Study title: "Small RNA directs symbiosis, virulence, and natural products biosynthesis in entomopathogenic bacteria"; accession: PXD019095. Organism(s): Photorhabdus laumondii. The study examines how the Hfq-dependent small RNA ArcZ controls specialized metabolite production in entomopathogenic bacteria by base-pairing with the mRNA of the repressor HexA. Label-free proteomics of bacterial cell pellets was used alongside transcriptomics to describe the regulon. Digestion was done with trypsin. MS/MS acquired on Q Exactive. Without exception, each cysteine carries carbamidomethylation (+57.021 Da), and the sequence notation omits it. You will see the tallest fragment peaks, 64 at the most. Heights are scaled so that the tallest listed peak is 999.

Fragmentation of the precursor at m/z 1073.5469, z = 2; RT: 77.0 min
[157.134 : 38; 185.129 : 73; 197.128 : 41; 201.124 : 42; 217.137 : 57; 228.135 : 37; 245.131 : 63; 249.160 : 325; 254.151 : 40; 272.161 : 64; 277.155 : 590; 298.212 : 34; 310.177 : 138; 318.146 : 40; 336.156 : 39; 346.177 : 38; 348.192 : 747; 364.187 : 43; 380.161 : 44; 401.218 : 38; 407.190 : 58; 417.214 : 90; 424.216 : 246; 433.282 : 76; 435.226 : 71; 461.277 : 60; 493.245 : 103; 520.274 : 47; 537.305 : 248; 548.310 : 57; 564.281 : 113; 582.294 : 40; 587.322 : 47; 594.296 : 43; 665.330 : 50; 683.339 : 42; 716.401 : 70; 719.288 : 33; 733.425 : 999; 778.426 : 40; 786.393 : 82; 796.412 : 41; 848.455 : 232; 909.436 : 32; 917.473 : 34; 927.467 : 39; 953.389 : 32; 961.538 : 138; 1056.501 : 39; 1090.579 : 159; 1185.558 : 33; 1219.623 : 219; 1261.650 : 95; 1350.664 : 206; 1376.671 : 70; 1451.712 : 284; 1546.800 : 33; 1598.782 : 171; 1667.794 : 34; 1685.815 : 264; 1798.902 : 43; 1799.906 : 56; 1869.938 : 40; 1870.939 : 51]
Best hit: YLALSFTMEELDPVLNYK (confidence 99%)
Calculated mass: 2145.0704 Da
Explained intensity: 83%
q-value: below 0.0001
Protein match: 5-carboxymethyl-2-hydroxymuconate Delta-isomerase (GPY51_03470, A0A6L9JGJ0)
Protein positions: 100-117
Residues whose order the peaks leave open: Y1-L2, P13-V14, Y17-K18
Marked peaks:
m/z 310.18: y2+
m/z 424.22: y3+
m/z 537.31: y4+
m/z 733.43: y6+
m/z 848.46: y7+
m/z 961.54: y8+
m/z 1090.58: y9+
m/z 1219.62: y10+
m/z 1350.66: y11+
m/z 1451.71: y12+
m/z 1598.78: y13+
m/z 1685.82: y14+
m/z 1798.90: y15+
m/z 1869.94: y16+
m/z 277.16: b2+
m/z 348.19: b3+
m/z 461.28: b4+
m/z 548.31: b5+
m/z 927.47: b8+
m/z 1056.50: b9+
m/z 1185.56: b10+
m/z 407.19: y3-NH3+
m/z 520.27: y4-NH3+
m/z 716.40: y6-NH3+
m/z 1667.79: y14-H2O+
m/z 249.16: a2+
m/z 433.28: a4+
m/z 157.13: internal LA-CO
m/z 185.13: internal LA
m/z 197.13: internal PV
m/z 201.12: internal LS
m/z 228.14: internal LN
m/z 254.15: internal ALS-H2O
m/z 272.16: internal ALS
m/z 298.21: internal LAL
m/z 318.15: internal SFT-H2O
m/z 336.16: internal SFT
m/z 380.16: internal FTM
m/z 587.32: internal PVLNY
m/z 1799.91: y15+ iso1
m/z 1870.94: y16+ iso1